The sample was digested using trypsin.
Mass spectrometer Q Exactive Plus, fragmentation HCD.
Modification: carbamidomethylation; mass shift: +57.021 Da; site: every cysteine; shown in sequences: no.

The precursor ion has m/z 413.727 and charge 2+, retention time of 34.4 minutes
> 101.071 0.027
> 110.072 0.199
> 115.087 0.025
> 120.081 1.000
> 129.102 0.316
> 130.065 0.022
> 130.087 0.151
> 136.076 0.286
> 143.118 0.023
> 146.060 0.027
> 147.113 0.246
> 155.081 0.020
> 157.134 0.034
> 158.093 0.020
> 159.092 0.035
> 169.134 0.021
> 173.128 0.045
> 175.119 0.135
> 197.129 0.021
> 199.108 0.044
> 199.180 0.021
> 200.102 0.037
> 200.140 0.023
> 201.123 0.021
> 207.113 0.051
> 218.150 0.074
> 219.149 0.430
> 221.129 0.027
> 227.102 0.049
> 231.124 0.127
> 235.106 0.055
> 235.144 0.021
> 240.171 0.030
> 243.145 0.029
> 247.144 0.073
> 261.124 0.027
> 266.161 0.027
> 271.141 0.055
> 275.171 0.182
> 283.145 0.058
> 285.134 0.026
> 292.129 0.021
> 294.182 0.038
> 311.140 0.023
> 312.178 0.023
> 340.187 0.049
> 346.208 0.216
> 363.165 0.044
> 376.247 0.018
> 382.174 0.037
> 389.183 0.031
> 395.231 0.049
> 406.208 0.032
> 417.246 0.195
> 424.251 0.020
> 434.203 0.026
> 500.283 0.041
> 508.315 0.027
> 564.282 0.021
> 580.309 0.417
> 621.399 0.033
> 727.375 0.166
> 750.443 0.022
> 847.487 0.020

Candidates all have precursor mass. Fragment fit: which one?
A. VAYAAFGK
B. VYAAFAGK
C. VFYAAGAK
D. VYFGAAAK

C fits best.

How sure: 99%
Matched peaks: immonium F at 120.081 | y1-H2O at 129.102 | y1-NH3 at 130.087 | immonium Y at 136.076 | y1 at 147.113 | int. AAG at 200.102 | y2-H2O at 200.140 | y2-NH3 at 201.123 | int. YA-CO at 207.113 | y2 at 218.150 | a2 at 219.149 | int. YA at 235.106 | b2 at 247.144 | int. AAGA at 271.141 | y3 at 275.171 | int. FY-CO at 283.145 | int. FY at 311.140 | y4 at 346.208 | int. YAAG at 363.165 | int. FYA at 382.174 | y5 at 417.246 | y6 at 580.309 | y7 at 727.375